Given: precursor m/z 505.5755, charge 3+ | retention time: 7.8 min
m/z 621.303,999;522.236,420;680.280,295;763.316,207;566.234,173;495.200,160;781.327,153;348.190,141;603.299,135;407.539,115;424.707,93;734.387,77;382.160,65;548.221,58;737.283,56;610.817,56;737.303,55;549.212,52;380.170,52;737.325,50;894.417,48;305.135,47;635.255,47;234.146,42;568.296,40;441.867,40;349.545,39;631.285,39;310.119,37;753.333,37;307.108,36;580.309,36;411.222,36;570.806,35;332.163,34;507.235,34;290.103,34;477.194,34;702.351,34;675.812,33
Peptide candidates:
1. NAHGDANTIVC[Propionamide]NSK | 0.99
Modifications: propionamide on C11
Elemental formula: C60H99N21O23S
Theoretical neutral mass: 1513.6943 Da
Precursor mass error: +6.8 ppm
Intensity explained: 76%
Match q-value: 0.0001
Protein: Galectin-1 (LGALS1, P09382)
Protein's organism: Homo sapiens
Neutral mass: 1513.705 Da
Specificity: one end was not made by the enzyme
Order not fixed by the main ion series: N1-G4, S13-K14
Labelled peaks: 234.146: y2; 305.135: b3-H2O; 348.190: y3; 380.170: b4; 382.160: b8-H2O^2; 495.200: b5; 522.236: y4; 548.221: b6-H2O; 549.212: b6-NH3; 566.234: b6; 603.299: y5-H2O; 621.303: y5; 680.280: b7; 734.387: y6; 753.333: a8; 763.316: b8-H2O; 781.327: b8; 894.417: b9

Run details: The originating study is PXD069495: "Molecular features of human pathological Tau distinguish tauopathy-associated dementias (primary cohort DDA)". The biological material was derived from Homo sapiens. Conditions of this sample: material: cerebral cortex; clinical group: Alzheimer disease; extract: sarkosyl-insoluble fraction. Peptides were generated by digestion with trypsin. The instrument in this experiment was timsTOF Pro.